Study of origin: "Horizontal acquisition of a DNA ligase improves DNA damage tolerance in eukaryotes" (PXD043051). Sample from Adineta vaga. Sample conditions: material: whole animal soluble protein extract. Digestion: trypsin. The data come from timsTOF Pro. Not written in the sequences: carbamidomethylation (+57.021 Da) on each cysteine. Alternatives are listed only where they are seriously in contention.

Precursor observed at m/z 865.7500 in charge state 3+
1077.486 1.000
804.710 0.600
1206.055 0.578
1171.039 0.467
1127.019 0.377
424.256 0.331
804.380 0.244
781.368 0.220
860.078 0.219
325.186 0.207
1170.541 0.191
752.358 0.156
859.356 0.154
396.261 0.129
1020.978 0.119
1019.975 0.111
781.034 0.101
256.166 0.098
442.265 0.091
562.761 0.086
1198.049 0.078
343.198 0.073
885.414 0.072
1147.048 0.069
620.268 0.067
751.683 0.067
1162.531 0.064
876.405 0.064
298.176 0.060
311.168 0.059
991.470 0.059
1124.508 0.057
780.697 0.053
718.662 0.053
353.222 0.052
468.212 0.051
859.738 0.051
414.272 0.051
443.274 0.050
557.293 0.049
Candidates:
  AIASVN[Deamidated]GNVETLSVDHKPNNDDER | probable, 90%
Mods: deamidation on N6
Formula: C106H171N33O43
Monoisotopic mass: 2594.2209 Da
Precursor error: +2.8 ppm
Explained intensity: 71%
Bonds covered: 9 of 23
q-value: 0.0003
Order taken from the database: A1-I2, N8-V14, H16-K17, P18-R24
Ion assignments:
1077.486 1.000 y19++
804.710 0.600 n/a
1206.055 0.578 y22++
1171.039 0.467 y21++ iso1
1127.019 0.377 y20++
424.256 0.331 b5-H2O
804.380 0.244 n/a
781.368 0.220 y21+++ iso2
860.078 0.219 parent-NH3+++
325.186 0.207 b4-H2O
1170.541 0.191 y21++
752.358 0.156 n/a
859.356 0.154 y7
396.261 0.129 n/a
1020.978 0.119 n/a
1019.975 0.111 y18++
781.034 0.101 y21+++ iso1
256.166 0.098 b3
442.265 0.091 b5
562.761 0.086 y9++
1198.049 0.078 n/a
343.198 0.073 b4
885.414 0.072 n/a
1147.048 0.069 n/a
620.268 0.067 y10++
751.683 0.067 n/a
1162.531 0.064 n/a
876.405 0.064 y15-NH3++
298.176 0.060 n/a
311.168 0.059 n/a
991.470 0.059 y17++
1124.508 0.057 y9
780.697 0.053 y21+++
718.662 0.053 n/a
353.222 0.052 n/a
468.212 0.051 n/a
859.738 0.051 parent-H2O+++
414.272 0.051 a5
443.274 0.050 n/a
557.293 0.049 b6